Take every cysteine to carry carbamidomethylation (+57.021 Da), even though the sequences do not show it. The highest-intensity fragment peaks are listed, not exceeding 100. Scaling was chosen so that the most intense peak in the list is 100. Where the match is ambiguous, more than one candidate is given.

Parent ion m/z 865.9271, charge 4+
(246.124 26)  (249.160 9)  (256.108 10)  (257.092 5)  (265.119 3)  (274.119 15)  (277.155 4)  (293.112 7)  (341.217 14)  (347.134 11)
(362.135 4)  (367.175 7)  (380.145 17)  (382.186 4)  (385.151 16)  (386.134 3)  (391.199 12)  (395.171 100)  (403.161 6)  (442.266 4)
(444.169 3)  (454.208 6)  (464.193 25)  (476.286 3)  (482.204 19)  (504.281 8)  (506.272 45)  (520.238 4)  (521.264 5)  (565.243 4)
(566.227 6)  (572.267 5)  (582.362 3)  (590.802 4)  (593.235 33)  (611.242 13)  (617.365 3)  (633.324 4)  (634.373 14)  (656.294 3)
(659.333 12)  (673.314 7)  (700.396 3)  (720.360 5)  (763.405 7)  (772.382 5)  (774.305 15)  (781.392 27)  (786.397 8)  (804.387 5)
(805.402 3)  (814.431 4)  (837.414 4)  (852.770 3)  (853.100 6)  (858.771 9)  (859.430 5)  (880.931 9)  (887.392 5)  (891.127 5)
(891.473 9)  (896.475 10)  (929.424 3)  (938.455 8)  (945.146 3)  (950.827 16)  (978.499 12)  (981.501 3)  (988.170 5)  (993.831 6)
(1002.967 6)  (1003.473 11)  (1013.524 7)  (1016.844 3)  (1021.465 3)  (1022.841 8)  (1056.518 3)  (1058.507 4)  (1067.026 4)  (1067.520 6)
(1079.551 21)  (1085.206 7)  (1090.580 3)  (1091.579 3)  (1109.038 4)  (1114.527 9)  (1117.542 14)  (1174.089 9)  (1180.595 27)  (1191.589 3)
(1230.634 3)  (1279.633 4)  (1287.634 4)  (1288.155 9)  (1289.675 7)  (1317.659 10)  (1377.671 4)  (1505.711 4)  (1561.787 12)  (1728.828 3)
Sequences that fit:
  (pyro)-QPWSEYINLLTKEDAQPFHTTSQEKPAYR - 99%
Mods: cyclisation to pyroglutamate on the N-terminus; Elemental formula: C157H230N40O49; Precursor error: +1.7 ppm; Explained intensity: 81%; Bonds covered: 21 of 28; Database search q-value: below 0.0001; Protein's organism: Leishmania tarentolae; Observed mass: 3459.679 Da
Fragment annotation: 246.124: internal-WS-CO; 249.160: internal-YI-CO; 256.108: internal-WS-H2O; 265.119: internal-EY-CO; 274.119: internal-WS; 277.155: internal-YI; 293.112: internal-EY; 341.217: internal-INL; 362.135: internal-SEY-H2O; 367.175: a3; 380.145: internal-SEY; 382.186: internal-PFH; 385.151: internal-WSE-H2O; 391.199: internal-YIN; 395.171: b3; 403.161: internal-WSE; 442.266: internal-NLLT; 444.169: internal-EDAQ; 454.208: a4; 464.193: b4-H2O; 482.204: b4; 504.281: internal-YINL; 506.272: y4; 520.238: internal-EYIN; 521.264: y13 3+; 566.227: internal-WSEY; 590.802: y10 2+; 593.235: b5-H2O; 611.242: b5; 634.373: y5; 659.333: y11 2+; 720.360: b12-NH3 2+; 763.405: y6; 772.382: y13-H2O 2+; 774.305: b6; 781.392: y13 2+; 858.771: y22 3+; 880.931: y15 2+; 887.392: b7; 891.473: y7; 896.475: y23 3+; 938.455: y16 2+; 950.827: y24 3+; 978.499: y8; 993.831: y25 3+; 1002.967: y17 2+; 1003.473: y17 2+ M+1; 1022.841: y26 3+; 1058.507: y18-NH3 2+; 1067.026: y18 2+; 1067.520: y18 2+ M+1; 1079.551: y9; 1109.038: y19-NH3 2+; 1114.527: b9; 1117.542: y19 2+; 1174.089: y20 2+; 1180.595: y10; 1191.589: b20 2+; 1230.634: y21 2+; 1287.634: y22 2+; 1317.659: y11; 1561.787: y13

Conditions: The study's record names Leishmania tarentolae and Trypanosoma cruzi cruzi. The digestion used trypsin. Mass spectrometer: Q Exactive.